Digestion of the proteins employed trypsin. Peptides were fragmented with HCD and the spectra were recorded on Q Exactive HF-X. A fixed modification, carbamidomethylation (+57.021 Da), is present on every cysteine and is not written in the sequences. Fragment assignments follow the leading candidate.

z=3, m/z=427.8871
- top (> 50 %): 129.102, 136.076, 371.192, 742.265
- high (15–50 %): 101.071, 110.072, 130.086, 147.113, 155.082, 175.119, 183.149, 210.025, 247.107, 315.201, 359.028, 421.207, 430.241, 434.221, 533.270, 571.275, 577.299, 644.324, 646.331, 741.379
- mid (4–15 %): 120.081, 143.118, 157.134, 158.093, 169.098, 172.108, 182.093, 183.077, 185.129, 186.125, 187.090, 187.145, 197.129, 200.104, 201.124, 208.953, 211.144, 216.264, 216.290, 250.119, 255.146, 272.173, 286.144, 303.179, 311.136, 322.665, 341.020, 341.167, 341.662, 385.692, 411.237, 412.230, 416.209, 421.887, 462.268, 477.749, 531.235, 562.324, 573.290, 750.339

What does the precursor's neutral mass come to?
From (m/z − 1.00728) × 3 we get 1280.639 Da.

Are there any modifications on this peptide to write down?
No, none.

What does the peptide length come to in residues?
11 residues in total.

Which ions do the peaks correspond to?
175.119 y1+, 303.179 y2+, 434.221 y3+, 571.275 y4+, 286.144 y4++, 385.692 y6++, 421.207 y7++, 477.749 y8++, 577.299 y10++, 200.104 b2+, 158.093 y1-NH3+, 341.662 y5-NH3++, 533.270 y9-NH3++, 182.093 b2-H2O+, 183.077 b2-NH3+, 311.136 b3-NH3+, 416.209 b8-NH3++, 101.071 a1+, 172.108 a2+, 421.887 p-H2O+++, 110.072 immonium H

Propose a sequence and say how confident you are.
- QAQLAAQHMQR (very strong, 99%)

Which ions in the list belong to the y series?
y1, y2, y3, y4, y6, y7, y8 and y10.